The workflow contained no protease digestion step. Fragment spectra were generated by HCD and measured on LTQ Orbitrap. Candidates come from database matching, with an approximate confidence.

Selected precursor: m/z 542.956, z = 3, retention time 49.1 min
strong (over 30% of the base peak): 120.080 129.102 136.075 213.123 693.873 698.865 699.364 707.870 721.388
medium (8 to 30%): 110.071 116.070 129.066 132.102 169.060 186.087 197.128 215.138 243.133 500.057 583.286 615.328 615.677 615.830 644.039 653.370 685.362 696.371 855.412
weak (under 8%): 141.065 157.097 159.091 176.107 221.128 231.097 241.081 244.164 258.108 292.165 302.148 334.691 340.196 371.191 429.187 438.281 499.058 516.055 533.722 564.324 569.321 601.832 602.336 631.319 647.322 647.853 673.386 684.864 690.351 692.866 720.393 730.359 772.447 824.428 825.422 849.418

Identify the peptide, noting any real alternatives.
GQFLRAVAQRCPSPP - secure, 99%

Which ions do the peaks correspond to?
y(1) 116.070
y(2) 213.123
y(8) 855.412
y(12)^2+ 647.853
y(13)^2+ 721.388
b(2) 186.087
b(5) 602.336
b(7) 772.447
b(10)^2+ 564.324
b(11)^2+ 615.830
b(13)^2+ 707.870
b(2)-NH3 169.060
b(13)-H2O^2+ 698.865
Imm-F 120.080
b(13)-H2O^2+ 13C 699.364

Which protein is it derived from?
Palmitoyl-protein thioesterase 1 (PPT1, P50897), residues 118 to 132.

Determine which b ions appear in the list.
b2, b5, b7, b10, b11 and b13.